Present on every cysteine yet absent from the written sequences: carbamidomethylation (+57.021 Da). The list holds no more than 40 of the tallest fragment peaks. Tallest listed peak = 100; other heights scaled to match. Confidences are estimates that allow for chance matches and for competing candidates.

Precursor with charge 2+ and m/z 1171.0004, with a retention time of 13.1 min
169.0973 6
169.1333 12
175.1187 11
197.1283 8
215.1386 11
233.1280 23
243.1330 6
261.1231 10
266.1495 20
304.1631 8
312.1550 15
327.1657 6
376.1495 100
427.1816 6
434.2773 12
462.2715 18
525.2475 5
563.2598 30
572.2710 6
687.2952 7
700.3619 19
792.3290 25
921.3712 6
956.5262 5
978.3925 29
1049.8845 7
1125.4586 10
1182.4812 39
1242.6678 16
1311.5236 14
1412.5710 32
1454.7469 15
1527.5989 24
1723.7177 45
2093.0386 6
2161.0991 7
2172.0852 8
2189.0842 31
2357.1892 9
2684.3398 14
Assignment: ELPYDPVDTEGFGEGGDMQER (confidence 99%)
Modified residues: none
Elemental formula: C99H145N25O39S
Monoisotopic mass: 2339.9852 Da
Error: +0.4 ppm
Annotated peaks:
169.0973 6 ?
169.1333 12 int. PV-28
175.1187 11 y1
197.1283 8 int. PV
215.1386 11 a2
233.1280 23 int. PY-28
243.1330 6 b2
261.1231 10 int. PY
266.1495 20 ?
304.1631 8 y2
312.1550 15 int. DPV
327.1657 6 ?
376.1495 100 int. PYD
427.1816 6 int. DPVD
434.2773 12 ?
462.2715 18 ?
525.2475 5 ?
563.2598 30 y4
572.2710 6 int. PYDPV
687.2952 7 int. PYDPVD
700.3619 19 ?
792.3290 25 y7
921.3712 6 y8
956.5262 5 ?
978.3925 29 y9
1049.8845 7 ?
1125.4586 10 y10
1182.4812 39 y11
1242.6678 16 ?
1311.5236 14 y12
1412.5710 32 y13
1454.7469 15 ?
1527.5989 24 y14
1723.7177 45 y16
2093.0386 6 ?
2161.0991 7 ?
2172.0852 8 ?
2189.0842 31 ?
2357.1892 9 ?
2684.3398 14 ?

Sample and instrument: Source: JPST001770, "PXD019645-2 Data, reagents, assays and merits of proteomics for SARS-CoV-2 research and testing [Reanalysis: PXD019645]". Protein digestion was performed with trypsin. Spectra from Orbitrap Fusion Lumos.